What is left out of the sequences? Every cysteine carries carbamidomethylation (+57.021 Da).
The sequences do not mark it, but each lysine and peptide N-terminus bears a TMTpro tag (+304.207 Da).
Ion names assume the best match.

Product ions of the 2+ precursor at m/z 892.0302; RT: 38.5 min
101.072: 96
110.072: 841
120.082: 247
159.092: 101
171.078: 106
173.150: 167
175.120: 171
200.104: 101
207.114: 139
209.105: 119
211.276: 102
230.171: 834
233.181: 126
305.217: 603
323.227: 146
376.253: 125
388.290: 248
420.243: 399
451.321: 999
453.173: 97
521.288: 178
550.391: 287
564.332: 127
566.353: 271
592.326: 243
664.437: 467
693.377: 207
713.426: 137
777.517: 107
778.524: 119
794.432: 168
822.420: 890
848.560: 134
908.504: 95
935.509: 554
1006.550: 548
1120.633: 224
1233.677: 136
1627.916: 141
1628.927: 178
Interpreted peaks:
451.321  y1 +K
550.391  y2 +V
664.437  y3 +N
777.517  y4 +I
848.560  y5 +A
420.243  b1 +D
521.288  b2 +T
592.326  b3 +A
693.377  b4 +T
822.420  b5 +E
935.509  b6 +I
1006.550  b7 +A
1233.677  b9 +IN
564.332  a3
305.217  tag ion
Leading candidate: DTATEIAINVK 99%
Modifications: only the fixed ones; Chemical formula: C66[13C]14H137N15[15N]4O25; Mass error: +4.2 ppm; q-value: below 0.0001; From protein: Diacylglycerol kinase eta (Dgkh, D3YXJ0); Position in protein: 1037-1047; Observed mass: 1782.046 Da

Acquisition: The sample originates from Mus musculus. Recorded for this sample: material: medial prefrontal cortex. Cleavage enzyme: trypsin. Instrument of acquisition: Orbitrap Fusion Lumos.